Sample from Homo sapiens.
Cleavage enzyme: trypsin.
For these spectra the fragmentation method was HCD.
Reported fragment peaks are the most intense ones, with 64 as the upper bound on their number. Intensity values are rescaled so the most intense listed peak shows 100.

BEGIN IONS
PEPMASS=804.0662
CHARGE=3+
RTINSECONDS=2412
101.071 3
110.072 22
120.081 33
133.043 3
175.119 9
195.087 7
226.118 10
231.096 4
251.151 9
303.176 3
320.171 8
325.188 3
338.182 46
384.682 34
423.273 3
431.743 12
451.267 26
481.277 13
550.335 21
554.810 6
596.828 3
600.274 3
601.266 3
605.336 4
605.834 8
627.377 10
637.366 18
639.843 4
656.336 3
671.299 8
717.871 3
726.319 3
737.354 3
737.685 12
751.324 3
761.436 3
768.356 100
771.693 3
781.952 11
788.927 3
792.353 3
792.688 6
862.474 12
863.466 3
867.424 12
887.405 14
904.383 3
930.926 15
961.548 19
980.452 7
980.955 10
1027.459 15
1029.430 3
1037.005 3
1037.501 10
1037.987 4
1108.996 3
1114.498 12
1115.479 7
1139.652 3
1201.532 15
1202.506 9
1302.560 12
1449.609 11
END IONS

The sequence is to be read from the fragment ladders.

Taking the precursor at m/z 804.0662 with its charge of 3+, we get a neutral mass of 2409.177 Da.

y ladder from the C-terminus, baseline water + proton = 19.018:
y1 175.119: +156.101 = R
y2 303.176: +128.057 = Q
y4 600.274: +297.098 = possibly C(+57.02) + H
y5 671.299: +71.025 = A
y6 768.356: +97.057 = P
y7 867.424: +99.068 = V
y8 1027.459: +160.035 = C(+57.02)
y9 1114.498: +87.039 = S
y10 1201.532: +87.034 = S
y11 1302.560: +101.028 = T
Beyond the last y ion, up to the whole peptide (MH+): 1107.62 = a stretch that the mass alone does not identify

b-ion series, N-terminus onward, starting at 1.007 (a proton):
b ion 338.182: +337.175 = a stretch that the mass alone does not identify
b ion 451.267: +113.085 = L/I
b ion 550.335: +99.068 = V
b ion 637.366: +87.031 = S
b ion 862.474: +225.108 = possibly P + Q
b ion 961.548: +99.074 = V

The complement of y 1302.560 lies 147.08 from b 961.548: F

Reading, N- to C-terminus: <337.175>LVS<225.108>VFTSSC[Carbamidomethyl]VPA<297.098>QR (unresolved stretches are given as masses). L stands for leucine or isoleucine, which have the same mass.

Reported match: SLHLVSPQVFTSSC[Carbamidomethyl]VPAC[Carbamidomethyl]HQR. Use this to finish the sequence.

- SLH: calculated 337.175, observed 337.175
- PQ: calculated 225.111, observed 225.108
- C[Carbamidomethyl]H: calculated 297.090, observed 297.098
Its calculated mass is 2409.168 Da, and the precursor gives 2409.177.

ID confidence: secure
Identified fragments:
m/z 768.356: y6
m/z 338.182: b3
m/z 384.682: y6(2+)
m/z 120.081: imm(F)
m/z 451.267: b4
m/z 110.072: imm(H)
m/z 550.335: b5
m/z 961.548: b9
m/z 637.366: b6
m/z 1027.459: y8
m/z 1201.532: y10
m/z 930.926: y16(2+)
m/z 887.405: y15(2+)
m/z 481.277: b9(2+)
m/z 867.424: y7
m/z 1114.498: y9
m/z 862.474: b8
m/z 1302.560: y11
m/z 431.743: b8(2+)
m/z 980.955: y17(2+)+i
m/z 226.118: int. PQ
m/z 175.119: y1
m/z 251.151: int. LH
m/z 671.299: y5
m/z 320.171: b3-H2O
m/z 980.452: y17(2+)
m/z 554.810: b10(2+)
m/z 605.336: b11(2+)
m/z 639.843: b12-H2O(2+)
m/z 601.266: y10(2+)
m/z 303.176: y2
m/z 600.274: y4
m/z 1037.005: y18(2+)
m/z 751.324: y6-NH3
m/z 423.273: a4
m/z 325.188: int. PQV
m/z 737.354: y19(3+)
m/z 596.828: b11-NH3(2+)
m/z 101.071: imm(Q)
m/z 133.043: imm(C(cam))